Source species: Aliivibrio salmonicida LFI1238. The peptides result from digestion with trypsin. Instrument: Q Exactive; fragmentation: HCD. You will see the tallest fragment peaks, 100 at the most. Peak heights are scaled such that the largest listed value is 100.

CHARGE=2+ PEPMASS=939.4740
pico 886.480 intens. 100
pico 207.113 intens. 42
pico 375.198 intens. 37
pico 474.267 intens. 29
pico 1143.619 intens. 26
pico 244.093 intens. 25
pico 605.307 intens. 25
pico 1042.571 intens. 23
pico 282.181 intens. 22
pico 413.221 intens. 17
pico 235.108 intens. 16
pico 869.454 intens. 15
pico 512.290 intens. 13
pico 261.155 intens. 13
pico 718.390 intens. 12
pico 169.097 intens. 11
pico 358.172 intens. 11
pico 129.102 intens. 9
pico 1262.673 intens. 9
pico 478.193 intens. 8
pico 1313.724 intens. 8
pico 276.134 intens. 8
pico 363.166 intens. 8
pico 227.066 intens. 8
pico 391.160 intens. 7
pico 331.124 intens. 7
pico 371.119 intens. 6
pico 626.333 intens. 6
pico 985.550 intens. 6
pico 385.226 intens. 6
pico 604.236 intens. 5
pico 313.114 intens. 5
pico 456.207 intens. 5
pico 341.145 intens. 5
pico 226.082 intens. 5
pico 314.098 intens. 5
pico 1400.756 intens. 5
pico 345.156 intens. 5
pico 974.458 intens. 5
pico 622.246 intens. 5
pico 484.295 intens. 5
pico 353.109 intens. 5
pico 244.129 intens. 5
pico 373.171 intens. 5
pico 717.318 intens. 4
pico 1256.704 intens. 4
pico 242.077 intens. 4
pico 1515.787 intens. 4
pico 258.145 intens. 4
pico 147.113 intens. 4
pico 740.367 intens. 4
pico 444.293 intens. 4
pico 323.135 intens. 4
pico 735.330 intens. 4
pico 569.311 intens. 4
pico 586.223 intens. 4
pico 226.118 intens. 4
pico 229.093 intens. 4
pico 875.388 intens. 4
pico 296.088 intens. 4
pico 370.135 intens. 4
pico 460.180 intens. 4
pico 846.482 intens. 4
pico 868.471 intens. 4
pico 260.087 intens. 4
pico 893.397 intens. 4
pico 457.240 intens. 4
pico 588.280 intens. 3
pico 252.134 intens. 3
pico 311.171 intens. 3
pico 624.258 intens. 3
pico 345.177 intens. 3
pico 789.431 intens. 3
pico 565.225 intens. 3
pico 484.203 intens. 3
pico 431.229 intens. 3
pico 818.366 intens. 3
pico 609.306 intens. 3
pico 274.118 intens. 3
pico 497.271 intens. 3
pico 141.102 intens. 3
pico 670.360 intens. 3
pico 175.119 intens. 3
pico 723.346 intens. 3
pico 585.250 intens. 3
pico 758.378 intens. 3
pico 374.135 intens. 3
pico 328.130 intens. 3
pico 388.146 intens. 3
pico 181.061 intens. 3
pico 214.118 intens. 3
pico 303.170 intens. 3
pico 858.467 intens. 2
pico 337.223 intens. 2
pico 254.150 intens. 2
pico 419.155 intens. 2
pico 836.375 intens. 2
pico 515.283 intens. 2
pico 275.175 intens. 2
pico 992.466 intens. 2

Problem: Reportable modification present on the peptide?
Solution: No reportable modification.

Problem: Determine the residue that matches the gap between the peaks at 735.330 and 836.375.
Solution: They sit 101.045 apart, and that matches threonine (T) (residue mass 101.048).

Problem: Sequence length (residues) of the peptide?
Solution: The peptide is 18 residues long.

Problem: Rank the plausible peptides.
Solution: SFQDSGLTGVPALMVNNK
Probability: 99%

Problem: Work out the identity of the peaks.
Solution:
129.102  y1-H2O
141.102  int PA-CO
147.113  y1
169.097  int PA
207.113  a2
214.118  int VN
229.093  int NN
235.108  b2
242.077  int DSG-H2O
244.093  int QD
244.129  y2-NH3
254.150  int GVP
258.145  int SGL
260.087  int DSG
261.155  y2
276.134  int FQ
282.181  int PAL
313.114  int QDS-H2O
331.124  int QDS
345.156  b3-H2O
358.172  y3-NH3
363.166  b3
373.171  int DSGL
375.198  y3
388.146  int QDSG
391.160  int FQD
413.221  int PALM
457.240  y4-NH3
460.180  b4-H2O
474.267  y4
478.193  b4
512.290  int PALMV
565.225  b5
588.280  y5-NH3
604.236  b6-H2O
605.307  y5
622.246  b6
626.333  int PALMVN
717.318  b7-H2O
718.390  y6
735.330  b7
789.431  y7
818.366  b8-H2O
836.375  b8
869.454  y8-NH3
875.388  b9-H2O
886.480  y8
893.397  b9
974.458  b10-H2O
985.550  y9
992.466  b10
1042.571  y10
1143.619  y11
1256.704  y12
1313.724  y13
1400.756  y14
1515.787  y15

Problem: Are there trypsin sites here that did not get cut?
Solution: Count: 0.

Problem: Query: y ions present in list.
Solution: y1, y2, y3, y4, y5, y6, y7, y8, y9, y10, y11, y12, y13, y14 and y15.